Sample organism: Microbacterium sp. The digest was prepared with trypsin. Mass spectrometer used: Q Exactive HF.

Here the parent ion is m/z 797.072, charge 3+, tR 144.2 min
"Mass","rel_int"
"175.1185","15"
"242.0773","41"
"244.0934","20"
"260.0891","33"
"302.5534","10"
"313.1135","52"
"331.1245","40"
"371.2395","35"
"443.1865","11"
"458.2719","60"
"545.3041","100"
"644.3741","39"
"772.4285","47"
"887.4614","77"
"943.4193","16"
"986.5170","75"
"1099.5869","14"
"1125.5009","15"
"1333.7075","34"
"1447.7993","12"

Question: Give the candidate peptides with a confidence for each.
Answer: DGSAVADGAQALSFLVDQVSSPVR (99%)

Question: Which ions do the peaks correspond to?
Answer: 175.1185 is y1, 371.2395 is y3, 458.2719 is y4, 545.3041 is y5, 644.3741 is y6, 772.4285 is y7, 887.4614 is y8, 986.5170 is y9, 1333.7075 is y12, 260.0891 is b3, 331.1245 is b4, 943.4193 is b11, 242.0773 is b3-H2O, 313.1135 is b4-H2O, 1125.5009 is b13-H2O, 244.0934 is internal-DQ

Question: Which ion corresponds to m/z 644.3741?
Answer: At m/z 644.3741 the ion is y6, which denotes the last 6 residues (VSSPVR), charge 1+.